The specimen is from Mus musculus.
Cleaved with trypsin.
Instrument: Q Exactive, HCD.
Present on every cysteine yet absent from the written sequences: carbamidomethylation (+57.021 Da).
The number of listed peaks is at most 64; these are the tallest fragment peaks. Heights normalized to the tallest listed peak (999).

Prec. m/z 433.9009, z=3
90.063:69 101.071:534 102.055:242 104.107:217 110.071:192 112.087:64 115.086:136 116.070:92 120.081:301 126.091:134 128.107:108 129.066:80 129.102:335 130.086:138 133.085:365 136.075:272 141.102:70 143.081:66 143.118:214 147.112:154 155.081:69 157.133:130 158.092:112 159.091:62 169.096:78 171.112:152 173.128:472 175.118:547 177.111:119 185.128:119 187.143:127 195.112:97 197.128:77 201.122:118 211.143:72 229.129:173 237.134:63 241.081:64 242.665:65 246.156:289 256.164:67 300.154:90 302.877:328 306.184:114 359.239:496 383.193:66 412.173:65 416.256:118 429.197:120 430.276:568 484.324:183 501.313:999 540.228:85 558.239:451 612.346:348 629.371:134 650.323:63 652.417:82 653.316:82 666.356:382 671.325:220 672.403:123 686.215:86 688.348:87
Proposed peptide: [Acetyl]-KEEELQAALAR
Reliability: 85%
Also possible: something unlisted (15%)
Theoretical neutral mass: 1298.6830 Da
Bonds covered: 10 of 10
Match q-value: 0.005
Order not fixed by the main ion series: none
Assignments:
101.071 imm(Q)
102.055 imm(E)
112.087 imm(R-17)
115.086 int AA-28
143.081 int AA
143.118 a1
157.133 int AL-28
158.092 y1-17
171.112 b1
175.118 y1
185.128 int AL
229.129 y2-17
246.156 y2
256.164 int AAL
300.154 b2
359.239 y3
412.173 b3-17
429.197 b3
430.276 y4
501.313 y5
540.228 b4-18
558.239 b4
612.346 y6-17
629.371 y6
653.316 b5-18
671.325 b5